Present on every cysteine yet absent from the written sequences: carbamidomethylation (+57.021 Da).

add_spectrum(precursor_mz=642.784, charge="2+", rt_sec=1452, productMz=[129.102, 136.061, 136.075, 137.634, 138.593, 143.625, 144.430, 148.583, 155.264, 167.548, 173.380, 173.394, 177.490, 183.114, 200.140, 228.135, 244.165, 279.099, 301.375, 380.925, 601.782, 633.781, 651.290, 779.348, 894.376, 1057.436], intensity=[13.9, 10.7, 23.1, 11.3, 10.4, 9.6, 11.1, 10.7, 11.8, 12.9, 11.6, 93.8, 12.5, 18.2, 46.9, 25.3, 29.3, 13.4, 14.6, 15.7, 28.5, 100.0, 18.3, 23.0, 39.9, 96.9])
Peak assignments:
y2: 244.165
y5: 651.290
y6: 779.348
y7: 894.376
y8: 1057.436
b2: 228.135
y1-H2O: 129.102
a2: 200.140
p-H2O^2: 633.781
internal-YD: 279.099
immonium Y: 136.075
Sequence: QVYDQMM[+15.9949]EPK
How sure: favoured
Close rivals: QVYDQM[+15.9949]MEPK (outside chance)
The fragments leave the site open.
Protein: NADH-quinone oxidoreductase subunit B (nqo6, A0A0D8FYQ3) | Protein positions: 85-94 | Organism: Ferrimicrobium acidiphilum | Observed mass: 1283.553 Da

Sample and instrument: The sample was sourced from Ferrimicrobium acidiphilum DSM 19497. The study asks which respiratory proteins let the acidophilic actinobacterium Ferrimicrobium acidiphilum oxidise extracellular ferrous iron, combining in situ absorbance kinetics on intact cells with genomic and proteomic analysis. For the proteome, a single cell pellet was digested and fractionated offline into 12 fractions, each analysed by LC-MS/MS. Recorded for this sample: run type: fraction series; strain: DSM 19497; material: cells; fraction: basic reverse phase fraction 05. Cleavage enzyme: trypsin. Tandem mass spectra were obtained on Orbitrap Fusion by means of HCD fragmentation.